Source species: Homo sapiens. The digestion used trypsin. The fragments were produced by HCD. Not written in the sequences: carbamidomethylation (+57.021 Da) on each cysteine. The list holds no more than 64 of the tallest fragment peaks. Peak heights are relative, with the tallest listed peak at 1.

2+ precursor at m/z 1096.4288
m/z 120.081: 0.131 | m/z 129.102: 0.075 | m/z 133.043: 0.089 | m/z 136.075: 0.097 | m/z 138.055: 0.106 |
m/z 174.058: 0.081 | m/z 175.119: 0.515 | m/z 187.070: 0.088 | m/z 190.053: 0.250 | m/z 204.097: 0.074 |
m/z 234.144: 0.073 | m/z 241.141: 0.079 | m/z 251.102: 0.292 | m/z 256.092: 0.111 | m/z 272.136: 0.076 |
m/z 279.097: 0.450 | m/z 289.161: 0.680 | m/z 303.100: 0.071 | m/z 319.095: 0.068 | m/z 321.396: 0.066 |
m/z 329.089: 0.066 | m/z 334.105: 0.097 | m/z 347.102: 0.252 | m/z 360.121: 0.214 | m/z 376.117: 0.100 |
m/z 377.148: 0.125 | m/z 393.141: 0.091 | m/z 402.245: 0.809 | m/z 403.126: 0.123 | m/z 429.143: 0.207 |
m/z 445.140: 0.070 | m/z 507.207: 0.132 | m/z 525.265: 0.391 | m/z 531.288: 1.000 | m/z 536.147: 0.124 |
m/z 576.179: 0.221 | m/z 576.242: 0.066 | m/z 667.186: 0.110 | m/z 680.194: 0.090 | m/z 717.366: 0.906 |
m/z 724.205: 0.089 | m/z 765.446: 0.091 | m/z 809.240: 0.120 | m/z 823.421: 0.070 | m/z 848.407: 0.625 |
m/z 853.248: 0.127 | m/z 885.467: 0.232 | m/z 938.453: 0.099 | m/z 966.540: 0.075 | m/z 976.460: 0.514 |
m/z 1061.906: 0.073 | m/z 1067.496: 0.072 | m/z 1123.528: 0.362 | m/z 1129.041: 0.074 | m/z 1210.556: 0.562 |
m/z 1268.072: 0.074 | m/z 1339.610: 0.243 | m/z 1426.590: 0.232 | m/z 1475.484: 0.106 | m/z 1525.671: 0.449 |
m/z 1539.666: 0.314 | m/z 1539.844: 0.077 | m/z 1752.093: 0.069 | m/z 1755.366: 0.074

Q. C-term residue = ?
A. It is arginine (R).

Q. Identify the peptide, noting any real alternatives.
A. [+42.0106]-M[+15.9949]EGCMGEESFQMWELNR
Chance of being right: 90%
Next best: [+42.0106]-MEGCM[+15.9949]GEESFQMWELNR, 5%

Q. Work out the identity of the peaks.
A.
531.288: y4
717.366: y5
402.245: y3
289.161: y2
848.407: y6
1210.556: y9
175.119: y1
976.460: y7
1525.671: y12
1123.528: y8
347.102: internal EGC
190.053: b1
1339.610: y10
120.081: imm(F)
853.248: b7
536.147: b4
667.186: b5
1475.484: b12
376.117: b3
724.205: b6
133.043: imm(C(cam))
187.070: internal EG
272.136: y2-NH3
319.095: b2
329.089: internal EGC-H2O

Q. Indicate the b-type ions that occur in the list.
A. b1, b2, b3, b4, b5, b6, b7 and b12.